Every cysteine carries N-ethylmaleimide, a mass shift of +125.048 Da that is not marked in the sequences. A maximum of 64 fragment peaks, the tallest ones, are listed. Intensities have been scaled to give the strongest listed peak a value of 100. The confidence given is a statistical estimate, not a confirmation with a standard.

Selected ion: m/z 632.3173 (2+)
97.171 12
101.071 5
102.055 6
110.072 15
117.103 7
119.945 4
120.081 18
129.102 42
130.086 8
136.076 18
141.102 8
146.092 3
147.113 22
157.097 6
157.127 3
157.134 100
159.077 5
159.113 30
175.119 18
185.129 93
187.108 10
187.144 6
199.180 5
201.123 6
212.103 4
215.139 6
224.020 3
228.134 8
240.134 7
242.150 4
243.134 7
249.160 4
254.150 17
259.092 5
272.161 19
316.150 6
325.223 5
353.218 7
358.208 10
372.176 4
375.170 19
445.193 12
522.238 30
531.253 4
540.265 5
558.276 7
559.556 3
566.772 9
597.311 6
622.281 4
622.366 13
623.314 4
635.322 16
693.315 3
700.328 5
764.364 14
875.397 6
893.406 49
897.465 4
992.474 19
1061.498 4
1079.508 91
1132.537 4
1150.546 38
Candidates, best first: {"IASVEEIFCK": "99%"}
Elemental formula: C57H90N12O18S
Calculated monoisotopic mass: 1262.6217 Da
Error: -1.3 ppm
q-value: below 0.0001
Neutral mass: 1262.620 Da
Residues whose order the peaks leave open: none
Fragment assignments: 102.055 [E immonium]; 120.081 [F immonium]; 129.102 [y1-H2O+]; 130.086 [y1-NH3+]; 147.113 [y1+]; 157.134 [a2+]; 159.077 [internal AS]; 159.113 [internal SV-CO]; 185.129 [b2+]; 187.108 [internal SV]; 215.139 [internal EI-CO]; 243.134 [internal EI]; 254.150 [b3-H2O+]; 259.092 [internal EE]; 272.161 [b3+]; 316.150 [internal SVE]; 353.218 [b4-H2O+]; 372.176 [internal EEI]; 375.170 [y2+]; 445.193 [internal SVEE]; 522.238 [y3+]; 531.253 [y8-H2O++]; 566.772 [y9-H2O++]; 623.314 [precursor-H2O++]; 635.322 [y4+]; 764.364 [y5+]; 875.397 [y6-H2O+]; 893.406 [y6+]; 992.474 [y7+]; 1061.498 [y8-H2O+]; 1079.508 [y8+]; 1132.537 [y9-H2O+]; 1150.546 [y9+]

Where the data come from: Derived from Drosophila melanogaster. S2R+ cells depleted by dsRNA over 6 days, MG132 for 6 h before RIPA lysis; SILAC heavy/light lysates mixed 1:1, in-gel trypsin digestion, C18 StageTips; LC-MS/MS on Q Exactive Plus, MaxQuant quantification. Sample details: strain: S2R+; material: cells; genotype: control knockdown (lacZ dsRNA). Protein cleavage by trypsin. For these measurements the instrument was Q Exactive Plus and fragmentation was done by HCD.